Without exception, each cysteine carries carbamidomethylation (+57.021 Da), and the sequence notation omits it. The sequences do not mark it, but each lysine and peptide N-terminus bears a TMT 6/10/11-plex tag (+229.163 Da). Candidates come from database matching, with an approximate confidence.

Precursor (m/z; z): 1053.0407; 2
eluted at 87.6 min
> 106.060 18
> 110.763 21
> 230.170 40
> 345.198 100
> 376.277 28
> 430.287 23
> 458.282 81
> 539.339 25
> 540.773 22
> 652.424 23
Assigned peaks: y1+ +K at 376.277, y2+ +Y at 539.339, y3+ +I at 652.424, b1+ +D at 345.198, b2+ +I at 458.282, a2+ at 430.287, cleaved tag at 230.170
ID: DIITGDEMFSDIYK (confidence 0.90)
Mods: only the fixed ones
Monoisotopic mass: 2104.0804 Da
Precursor mass error: -6.4 ppm
Intensity explained: 84%
Source protein: Translationally-controlled tumor protein homolog (tpt1, Q9DGK4)
Position in protein: 6-19
Protein's organism: Danio rerio
Residues the ladder does not order: I3-D11

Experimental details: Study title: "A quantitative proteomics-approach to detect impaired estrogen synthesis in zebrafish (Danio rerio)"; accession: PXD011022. The sample was prepared from Danio rerio. Sample details: material: testis; time: 21 days exposure. Cleavage enzyme: trypsin. The instrument used was Q Exactive.